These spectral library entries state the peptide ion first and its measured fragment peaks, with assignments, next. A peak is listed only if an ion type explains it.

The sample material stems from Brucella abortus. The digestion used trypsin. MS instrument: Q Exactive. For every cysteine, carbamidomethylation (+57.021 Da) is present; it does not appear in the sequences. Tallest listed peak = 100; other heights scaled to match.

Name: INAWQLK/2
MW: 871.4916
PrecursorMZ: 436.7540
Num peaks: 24
130.0868 10 y1-17
147.1131 19 y1
158.0935 5 internal-NA-28
159.0921 39 immonium W
186.0876 5 internal-NA
200.1396 12 a2
214.1558 6 internal-QL-28
228.1348 25 b2
230.1302 3 internal-AW-28
242.1495 3 internal-QL
258.1248 18 internal-AW
260.1969 32 y2
299.1718 4 b3
315.1446 28 internal-WQ
370.2458 25 y3-18
371.2303 33 y3-17
386.1830 31 internal-AWQ
388.2562 28 y3
500.2273 16 internal-NAWQ
574.3380 38 y4
613.3107 10 b5
645.3723 76 y5
742.3897 47 y6-17
759.4150 100 y6
Estimated confidence: 99%